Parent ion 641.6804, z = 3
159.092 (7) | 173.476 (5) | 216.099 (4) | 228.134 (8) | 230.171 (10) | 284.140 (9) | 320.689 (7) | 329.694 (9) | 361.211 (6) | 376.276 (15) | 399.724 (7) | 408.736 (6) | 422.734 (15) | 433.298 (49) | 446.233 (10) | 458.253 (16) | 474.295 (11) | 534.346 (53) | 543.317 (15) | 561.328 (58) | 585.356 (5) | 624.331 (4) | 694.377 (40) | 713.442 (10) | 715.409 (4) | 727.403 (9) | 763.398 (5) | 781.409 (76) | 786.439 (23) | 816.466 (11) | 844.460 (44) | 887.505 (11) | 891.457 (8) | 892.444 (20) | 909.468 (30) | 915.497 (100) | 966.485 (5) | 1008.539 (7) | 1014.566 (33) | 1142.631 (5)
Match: [TMT6plex]-MLSPWAVQSC[Carbamidomethyl]TGK[TMT6plex] [99%]
Mods: a TMT 6/10/11-plex tag on the N-terminus, carbamidomethylation on C10 and a TMT 6/10/11-plex tag on K13; Molecular formula: C79[13C]8H141N19[15N]2O23S2; Calculated monoisotopic mass: 1922.0160 Da; Precursor error: +1.8 ppm; Explained intensity: 84%; Cleavages seen: 11 of 12; Taxon: Chlamydomonas reinhardtii; Observed mass: 1922.019 Da
What each peak is:
ion	m/z
immonium W	159.092
internal-QS	216.099
internal-VQ	228.134
intact tag	230.171
internal-PW	284.140
b1	361.211
y1	376.276
y2	433.298
y6-H2O^2	446.233
b2	474.295
y3	534.346
b3-H2O	543.317
b3	561.328
y9-H2O^2	624.331
y4	694.377
y5-H2O	763.398
y5	781.409
a5	816.466
b5	844.460
a6	887.505
y6-H2O	891.457
y6-NH3	892.444
y6	909.468
b6	915.497
y7	1008.539
b7	1014.566
b8	1142.631

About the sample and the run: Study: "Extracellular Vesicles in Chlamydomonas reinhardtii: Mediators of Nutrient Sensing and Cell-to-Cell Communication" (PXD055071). Organism: Chlamydomonas reinhardtii. Experimental condition: material: extracellular vesicles from culture medium. The peptides come from proteins digested with trypsin. Which instrument and fragmentation? Orbitrap Fusion and HCD.